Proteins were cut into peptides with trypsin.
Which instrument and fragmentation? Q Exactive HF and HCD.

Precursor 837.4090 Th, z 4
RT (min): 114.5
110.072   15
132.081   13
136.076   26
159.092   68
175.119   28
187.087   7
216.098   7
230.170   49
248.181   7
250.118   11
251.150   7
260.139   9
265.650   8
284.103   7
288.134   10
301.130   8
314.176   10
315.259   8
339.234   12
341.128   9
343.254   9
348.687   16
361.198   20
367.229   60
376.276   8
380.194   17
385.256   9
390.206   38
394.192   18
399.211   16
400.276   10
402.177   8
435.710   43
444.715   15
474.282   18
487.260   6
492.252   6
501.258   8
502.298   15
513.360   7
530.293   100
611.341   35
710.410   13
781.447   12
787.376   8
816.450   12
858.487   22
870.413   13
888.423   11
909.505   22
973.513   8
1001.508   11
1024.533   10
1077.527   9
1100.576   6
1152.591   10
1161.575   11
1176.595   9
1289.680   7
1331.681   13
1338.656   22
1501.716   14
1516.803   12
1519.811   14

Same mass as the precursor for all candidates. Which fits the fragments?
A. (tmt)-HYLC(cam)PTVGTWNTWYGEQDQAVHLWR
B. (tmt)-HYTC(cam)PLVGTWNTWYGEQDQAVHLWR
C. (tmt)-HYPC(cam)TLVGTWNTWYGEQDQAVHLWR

(tmt)-HYPC(cam)TLVGTWNTWYGEQDQAVHLWR, candidate C. Ion matches (b and y): 17 for A, 19 for B and 22 for C.

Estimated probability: 99%
Ion assignments: 110.072 (immonium H); 136.076 (immonium Y); 159.092 (immonium W); 175.119 (y1); 216.098 (internal-NT); 230.170 (tag ion); 251.150 (internal-HL); 260.139 (internal-TW-CO); 265.650 (b2++); 288.134 (internal-TW); 301.130 (internal-WN); 314.176 (b3++); 339.234 (a1); 361.198 (y2); 367.229 (b1); 394.192 (b4++); 402.177 (internal-TWN); 435.710 (b5-H2O++); 444.715 (b5++); 474.282 (y3); 492.252 (b6-H2O++); 501.258 (b6++); 502.298 (a2); 530.293 (b2); 611.341 (y4); 710.410 (y5); 781.447 (y6); 787.376 (b4); 870.413 (b5-H2O); 888.423 (b5); 909.505 (y7); 973.513 (a6); 1001.508 (b6); 1024.533 (y8); 1100.576 (b7); 1152.591 (y9); 1338.656 (y11); 1501.716 (y12)